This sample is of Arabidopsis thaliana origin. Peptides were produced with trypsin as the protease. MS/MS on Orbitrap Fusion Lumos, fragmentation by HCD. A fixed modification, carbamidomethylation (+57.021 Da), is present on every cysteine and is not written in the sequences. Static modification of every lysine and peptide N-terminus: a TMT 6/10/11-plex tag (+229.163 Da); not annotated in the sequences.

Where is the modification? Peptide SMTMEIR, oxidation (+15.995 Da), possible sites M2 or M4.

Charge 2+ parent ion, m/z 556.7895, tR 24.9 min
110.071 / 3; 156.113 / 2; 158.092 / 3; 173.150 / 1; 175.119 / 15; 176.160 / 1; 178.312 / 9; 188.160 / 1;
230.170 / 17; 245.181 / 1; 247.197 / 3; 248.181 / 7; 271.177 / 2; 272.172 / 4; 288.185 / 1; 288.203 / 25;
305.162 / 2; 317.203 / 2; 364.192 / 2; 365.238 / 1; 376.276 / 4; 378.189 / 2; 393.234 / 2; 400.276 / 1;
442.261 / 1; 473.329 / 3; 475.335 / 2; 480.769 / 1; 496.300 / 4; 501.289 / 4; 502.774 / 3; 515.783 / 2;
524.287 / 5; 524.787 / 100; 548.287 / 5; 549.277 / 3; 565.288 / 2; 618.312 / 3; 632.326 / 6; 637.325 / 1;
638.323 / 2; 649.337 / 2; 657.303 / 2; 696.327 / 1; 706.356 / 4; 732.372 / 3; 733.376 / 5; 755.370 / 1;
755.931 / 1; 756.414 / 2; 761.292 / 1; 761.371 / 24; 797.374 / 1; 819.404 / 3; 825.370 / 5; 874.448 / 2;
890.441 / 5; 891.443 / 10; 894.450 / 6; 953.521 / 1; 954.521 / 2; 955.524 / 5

The modification is on M2: SM(+15.99)TMEIR. What is seen for y4 at 548.287, b3 at 565.288 and y5 at 649.337 fits M2 and does not fit M4.

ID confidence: fairly high, 90%
Other candidates: SM(+15.99)TMELR (very low, 5%)
Peaks accounted for, taking the likeliest candidate: 158.09 [y1-NH3]; 175.12 [y1]; 230.17 [whole tag]; 271.18 [y2-NH3]; 288.20 [y2]; 317.20 [b1]; 501.29 [b3-CH4SO]; 524.79 [prec-CH4SO²⁺]; 548.29 [y4]; 565.29 [b3]; 632.33 [b4-CH4SO]; 649.34 [y5]; 696.33 [b4]; 732.37 [y6-CH4SO]; 761.37 [b5-CH4SO]; 797.37 [a5]; 825.37 [b5]